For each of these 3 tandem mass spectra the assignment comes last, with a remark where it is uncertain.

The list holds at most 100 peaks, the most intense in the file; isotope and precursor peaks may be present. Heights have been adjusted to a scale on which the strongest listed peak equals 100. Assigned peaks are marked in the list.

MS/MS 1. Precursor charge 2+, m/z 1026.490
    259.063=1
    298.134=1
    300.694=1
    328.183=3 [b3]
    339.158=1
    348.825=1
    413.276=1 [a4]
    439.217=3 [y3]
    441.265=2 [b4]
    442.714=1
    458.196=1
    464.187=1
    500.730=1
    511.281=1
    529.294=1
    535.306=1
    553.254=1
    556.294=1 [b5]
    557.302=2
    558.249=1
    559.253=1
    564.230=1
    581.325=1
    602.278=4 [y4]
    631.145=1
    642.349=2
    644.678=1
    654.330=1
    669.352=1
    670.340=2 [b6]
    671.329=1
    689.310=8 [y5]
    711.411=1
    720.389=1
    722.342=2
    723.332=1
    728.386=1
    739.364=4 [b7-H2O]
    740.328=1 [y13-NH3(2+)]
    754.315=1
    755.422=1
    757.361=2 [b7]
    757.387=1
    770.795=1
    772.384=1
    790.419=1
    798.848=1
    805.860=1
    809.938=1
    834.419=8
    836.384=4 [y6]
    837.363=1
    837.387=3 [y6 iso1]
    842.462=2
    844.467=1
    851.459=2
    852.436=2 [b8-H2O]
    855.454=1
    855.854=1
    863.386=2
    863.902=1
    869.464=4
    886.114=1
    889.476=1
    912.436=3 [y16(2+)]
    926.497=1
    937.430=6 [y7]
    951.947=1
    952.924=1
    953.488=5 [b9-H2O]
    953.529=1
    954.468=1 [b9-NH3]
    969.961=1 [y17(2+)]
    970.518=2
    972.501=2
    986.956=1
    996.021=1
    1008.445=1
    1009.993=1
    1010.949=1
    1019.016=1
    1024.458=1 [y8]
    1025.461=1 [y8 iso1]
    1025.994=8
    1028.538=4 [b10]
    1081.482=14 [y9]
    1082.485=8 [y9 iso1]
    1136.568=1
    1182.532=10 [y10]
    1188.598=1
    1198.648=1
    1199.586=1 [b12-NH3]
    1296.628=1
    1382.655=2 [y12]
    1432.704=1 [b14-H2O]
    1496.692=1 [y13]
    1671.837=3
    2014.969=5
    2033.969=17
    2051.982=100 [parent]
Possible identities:
#1 IDVLN[+0.9840]NSLTGSTFSYEYK (prob. 0.85)
#2 IDVLNN[+0.9840]SLTGSTFSYEYK (prob. 0.05)
#3 IDVLNNSLTGSTFSYEYK picked at isotope +1 (prob. 0.05)
Cleavages seen: 15 of 17
Observed mass: 2050.965 Da

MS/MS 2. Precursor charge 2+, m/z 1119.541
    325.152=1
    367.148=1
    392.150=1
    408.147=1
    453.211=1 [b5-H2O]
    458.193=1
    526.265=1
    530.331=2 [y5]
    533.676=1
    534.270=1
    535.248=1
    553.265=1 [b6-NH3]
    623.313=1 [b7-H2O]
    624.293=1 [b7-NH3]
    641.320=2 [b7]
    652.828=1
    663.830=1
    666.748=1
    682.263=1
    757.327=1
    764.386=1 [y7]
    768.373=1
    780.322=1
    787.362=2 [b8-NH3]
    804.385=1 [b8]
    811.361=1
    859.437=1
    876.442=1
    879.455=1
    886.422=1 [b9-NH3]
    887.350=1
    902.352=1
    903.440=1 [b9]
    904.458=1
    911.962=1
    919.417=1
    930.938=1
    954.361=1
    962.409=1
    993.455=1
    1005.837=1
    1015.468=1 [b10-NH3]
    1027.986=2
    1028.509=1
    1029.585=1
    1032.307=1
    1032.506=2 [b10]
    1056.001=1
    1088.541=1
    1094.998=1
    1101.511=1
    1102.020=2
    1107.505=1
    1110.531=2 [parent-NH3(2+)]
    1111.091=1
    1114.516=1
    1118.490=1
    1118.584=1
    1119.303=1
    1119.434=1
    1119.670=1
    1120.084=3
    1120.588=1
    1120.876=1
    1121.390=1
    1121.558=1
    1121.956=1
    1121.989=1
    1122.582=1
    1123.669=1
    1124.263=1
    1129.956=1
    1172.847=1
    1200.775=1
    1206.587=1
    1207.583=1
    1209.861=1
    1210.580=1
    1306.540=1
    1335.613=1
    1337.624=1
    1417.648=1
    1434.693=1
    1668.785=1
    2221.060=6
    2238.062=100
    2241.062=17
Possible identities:
#1 QGPTSVAYVEVNNNSM[+15.9949]LNVGK picked at isotope +1 (prob. 0.30)
#2 QGPTSVAYVEVN[+0.9840]NNSM[+15.9949]LNVGK (prob. 0.25)
Observed mass: 2237.067 Da (M+1 peak)

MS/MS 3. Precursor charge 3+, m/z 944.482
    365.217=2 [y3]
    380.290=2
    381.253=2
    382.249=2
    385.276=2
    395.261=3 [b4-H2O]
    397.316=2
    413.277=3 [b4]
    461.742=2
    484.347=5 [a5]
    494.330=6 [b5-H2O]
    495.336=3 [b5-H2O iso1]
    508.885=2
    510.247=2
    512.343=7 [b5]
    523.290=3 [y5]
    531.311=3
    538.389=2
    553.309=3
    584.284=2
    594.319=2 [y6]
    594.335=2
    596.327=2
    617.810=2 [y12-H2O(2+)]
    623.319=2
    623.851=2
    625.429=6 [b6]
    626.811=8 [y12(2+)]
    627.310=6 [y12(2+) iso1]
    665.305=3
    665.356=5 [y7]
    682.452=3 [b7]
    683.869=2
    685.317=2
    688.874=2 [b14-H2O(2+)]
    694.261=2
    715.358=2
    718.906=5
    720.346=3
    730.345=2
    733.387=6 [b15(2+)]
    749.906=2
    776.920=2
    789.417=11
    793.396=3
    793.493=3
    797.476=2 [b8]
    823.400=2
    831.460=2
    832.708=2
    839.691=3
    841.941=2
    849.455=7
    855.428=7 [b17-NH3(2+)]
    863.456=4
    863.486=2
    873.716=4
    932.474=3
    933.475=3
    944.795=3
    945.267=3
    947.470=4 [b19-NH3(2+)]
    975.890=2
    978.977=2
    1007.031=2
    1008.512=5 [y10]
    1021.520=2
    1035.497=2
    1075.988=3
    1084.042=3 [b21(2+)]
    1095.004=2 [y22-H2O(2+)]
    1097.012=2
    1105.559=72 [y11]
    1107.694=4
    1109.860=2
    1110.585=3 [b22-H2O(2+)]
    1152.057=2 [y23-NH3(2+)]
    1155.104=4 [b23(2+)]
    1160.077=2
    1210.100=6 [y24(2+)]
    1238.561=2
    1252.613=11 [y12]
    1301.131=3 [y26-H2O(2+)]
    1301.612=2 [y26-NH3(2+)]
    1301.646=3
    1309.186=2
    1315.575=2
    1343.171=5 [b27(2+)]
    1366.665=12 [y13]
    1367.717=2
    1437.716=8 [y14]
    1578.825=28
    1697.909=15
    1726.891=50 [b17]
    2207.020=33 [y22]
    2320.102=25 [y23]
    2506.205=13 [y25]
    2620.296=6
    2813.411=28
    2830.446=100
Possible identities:
#1 VLLSVLGN[+0.9840]HQGAGFANFPSQQAASAFAK (prob. 0.85)
#2 VLLSVLGNHQ[+0.9840]GAGFANFPSQQAASAFAK (prob. 0.05)
Too few site-determining ions to place the modification firmly.
Cleavages seen: 16 of 27
Observed mass: 2830.424 Da

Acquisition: Proteolysis: trypsin. Instrument: timsTOF Pro, CID.